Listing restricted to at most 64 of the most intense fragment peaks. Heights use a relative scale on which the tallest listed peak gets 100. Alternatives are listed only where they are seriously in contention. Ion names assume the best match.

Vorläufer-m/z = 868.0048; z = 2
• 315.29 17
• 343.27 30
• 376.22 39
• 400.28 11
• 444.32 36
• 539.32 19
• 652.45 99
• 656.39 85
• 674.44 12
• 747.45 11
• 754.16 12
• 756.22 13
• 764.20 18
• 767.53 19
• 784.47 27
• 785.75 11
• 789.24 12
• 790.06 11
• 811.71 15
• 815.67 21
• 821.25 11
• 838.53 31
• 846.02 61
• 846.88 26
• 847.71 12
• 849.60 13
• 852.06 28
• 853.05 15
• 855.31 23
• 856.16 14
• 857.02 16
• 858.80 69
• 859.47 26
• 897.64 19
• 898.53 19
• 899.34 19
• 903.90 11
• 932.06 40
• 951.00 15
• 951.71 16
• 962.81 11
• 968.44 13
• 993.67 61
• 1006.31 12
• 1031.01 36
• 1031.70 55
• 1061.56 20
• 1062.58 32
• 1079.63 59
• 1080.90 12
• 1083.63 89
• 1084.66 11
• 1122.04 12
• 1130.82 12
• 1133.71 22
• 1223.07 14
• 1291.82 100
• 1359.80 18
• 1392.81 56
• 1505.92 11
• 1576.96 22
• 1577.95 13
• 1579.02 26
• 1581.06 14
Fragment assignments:
376.22: y1
539.32: y2
652.45: y3
767.53: y4
838.53: y5
1079.63: y7
1291.82: y9
1392.81: y10
343.27: b1
444.32: b2
656.39: b4
784.47: b5
897.64: b6
968.44: b7
1083.63: b8
1359.80: b10
1062.58: y7-NH3
315.29: a1
858.80: prec-H2O²⁺
1084.66: b8 M+1
Potential peptides:
* [TMT6plex]-ITPDQLADLYK[TMT6plex] | 99%
PTMs: a TMT 6/10/11-plex tag on the N-terminus and a TMT 6/10/11-plex tag on K11
Calculated monoisotopic mass: 1733.9969 Da
Explained intensity: 50%
Cleavages seen: 9 of 10
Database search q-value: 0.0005

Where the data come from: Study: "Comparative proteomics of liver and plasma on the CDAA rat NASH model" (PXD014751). Species of origin: Rattus norvegicus. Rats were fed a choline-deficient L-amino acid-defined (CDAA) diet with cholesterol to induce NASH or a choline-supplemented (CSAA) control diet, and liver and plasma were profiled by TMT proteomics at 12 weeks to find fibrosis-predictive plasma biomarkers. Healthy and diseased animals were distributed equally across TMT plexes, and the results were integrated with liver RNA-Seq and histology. Sample details: strain: Han Wistar (RjHan:WI); time: 12 weeks on diet; diet: CDAA and CSAA animals mixed in one TMT plex. Proteins were subjected to digestion with trypsin. The peptide ions were fragmented by CID; the mass spectrometer was Orbitrap Fusion Lumos. Expect fragment mass errors of up to 0.5 m/z.